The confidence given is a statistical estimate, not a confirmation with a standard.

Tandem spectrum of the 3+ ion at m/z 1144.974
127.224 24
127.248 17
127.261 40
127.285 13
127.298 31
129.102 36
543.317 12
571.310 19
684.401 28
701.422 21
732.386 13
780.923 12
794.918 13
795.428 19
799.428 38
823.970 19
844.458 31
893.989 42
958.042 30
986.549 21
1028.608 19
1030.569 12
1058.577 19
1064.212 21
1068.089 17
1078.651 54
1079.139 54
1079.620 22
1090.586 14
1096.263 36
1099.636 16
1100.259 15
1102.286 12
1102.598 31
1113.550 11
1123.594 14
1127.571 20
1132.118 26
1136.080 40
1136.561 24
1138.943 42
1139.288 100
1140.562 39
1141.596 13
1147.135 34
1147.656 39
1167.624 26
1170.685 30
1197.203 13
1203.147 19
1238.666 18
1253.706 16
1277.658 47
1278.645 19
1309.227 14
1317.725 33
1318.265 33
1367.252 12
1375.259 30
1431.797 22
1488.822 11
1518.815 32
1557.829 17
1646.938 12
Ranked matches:
* KAEELLDQNVHPTIVVKGYQAAAQKAQELLK 0.99
Elemental formula: C153H254N42O47
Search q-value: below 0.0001
Precursor neutral mass: 3431.900 Da
Order not fixed by the main ion series: K1-L5, N9-V10, P12-I14, Q24-K25, A26-K31
Explained peaks: 129.102 (y(1)-H2O), 543.317 (a(5)), 571.310 (b(5)), 684.401 (b(6)), 701.422 (y(6)), 794.918 (b(14)(2+)), 799.428 (b(7)), 823.970 (y(15)(2+)), 844.458 (b(15)(2+)), 893.989 (b(16)(2+)), 958.042 (b(17)(2+)), 986.549 (b(18)(2+)), 1028.608 (y(9)), 1068.089 (b(19)(2+)), 1099.636 (y(10)), 1123.594 (b(20)-NH3(2+)), 1132.118 (b(20)(2+)), 1138.943 (precursor-H2O(3+)), 1139.288 (precursor-NH3(3+)), 1147.135 (y(21)(2+)), 1167.624 (b(21)(2+)), 1170.685 (y(11)), 1203.147 (b(22)(2+)), 1238.666 (b(23)(2+)), 1253.706 (y(23)(2+)), 1277.658 (b(11)), 1309.227 (y(24)-NH3(2+)), 1317.725 (y(24)(2+)), 1375.259 (y(25)(2+)), 1431.797 (y(26)(2+)), 1518.815 (y(14)), 1646.938 (y(15))

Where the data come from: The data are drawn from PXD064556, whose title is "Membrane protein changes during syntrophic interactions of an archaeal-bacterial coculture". The study's record names Nitratidesulfovibrio vulgaris str. Hildenborough and Methanococcus maripaludis S2. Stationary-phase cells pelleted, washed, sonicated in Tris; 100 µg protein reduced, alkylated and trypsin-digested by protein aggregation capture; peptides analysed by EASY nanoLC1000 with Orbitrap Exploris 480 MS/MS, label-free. Sample details: treatment: monoculture; material: whole cells; medium: CCMA medium, anaerobic, 37 °C; time: stationary phase. Protease: trypsin. Which instrument and fragmentation? Orbitrap Exploris 480 and HCD.